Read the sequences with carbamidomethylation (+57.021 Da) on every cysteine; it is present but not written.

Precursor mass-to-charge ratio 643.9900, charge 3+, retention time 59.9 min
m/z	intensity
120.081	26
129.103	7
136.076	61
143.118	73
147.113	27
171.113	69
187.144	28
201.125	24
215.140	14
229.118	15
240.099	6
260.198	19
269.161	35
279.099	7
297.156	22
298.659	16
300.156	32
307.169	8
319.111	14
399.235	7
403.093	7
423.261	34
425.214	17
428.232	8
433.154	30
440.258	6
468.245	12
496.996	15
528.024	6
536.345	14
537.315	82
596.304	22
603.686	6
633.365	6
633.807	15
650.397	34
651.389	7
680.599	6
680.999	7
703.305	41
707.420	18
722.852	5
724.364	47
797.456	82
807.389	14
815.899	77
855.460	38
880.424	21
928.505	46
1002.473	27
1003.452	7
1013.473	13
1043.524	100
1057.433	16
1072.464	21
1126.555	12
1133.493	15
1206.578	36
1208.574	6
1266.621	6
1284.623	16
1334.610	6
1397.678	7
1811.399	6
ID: AVEPAQQYDMFNIYIK
Conf.: highly likely
Chemical formula: C89H132N20O26S
Calculated mass: 1928.9342 Da
Error: +7.2 ppm
Intensity explained: 64%
Protein: Pre-mRNA-splicing factor SYF1 (XAB2, Q9HCS7)
Protein positions: 622-637
Precursor neutral mass: 1928.948 Da
Stretches of unproven order: A1-V2, P4-A5, F11-N12
Fragment annotation:
120.081	26	imm. F
129.103	7	y1-H2O
136.076	61	imm. Y
143.118	73	a2
147.113	27	y1
171.113	69	b2
187.144	28	none
201.125	24	int VE-CO
215.140	14	none
229.118	15	int VE
240.099	6	none
260.198	19	y2
269.161	35	none
279.099	7	int YD
297.156	22	int PAQ
298.659	16	none
300.156	32	b3
307.169	8	none
319.111	14	none
399.235	7	y6 2+
403.093	7	none
423.261	34	y3
425.214	17	int PAQQ
428.232	8	none
433.154	30	none
440.258	6	none
468.245	12	b5
496.996	15	none
528.024	6	none
536.345	14	y4
537.315	82	none
596.304	22	b6
603.686	6	none
633.365	6	y5-NH3
633.807	15	none
650.397	34	none
651.389	7	none
680.599	6	none
680.999	7	none
703.305	41	int PAQQYD
707.420	18	none
722.852	5	y11-H2O 2+
724.364	47	b7
797.456	82	y6
807.389	14	y13-NH3 2+
815.899	77	y13 2+
855.460	38	none
880.424	21	y14 2+
928.505	46	y7
1002.473	27	none
1003.452	7	none
1013.473	13	none
1043.524	100	y8
1057.433	16	none
1072.464	21	none
1126.555	12	none
1133.493	15	b10
1206.578	36	y9
1208.574	6	none
1266.621	6	none
1284.623	16	none
1334.610	6	none
1397.678	7	none
1811.399	6	none

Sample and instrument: Sample organism: Homo sapiens. Digestion enzyme: trypsin. Which fragmentation method? HCD.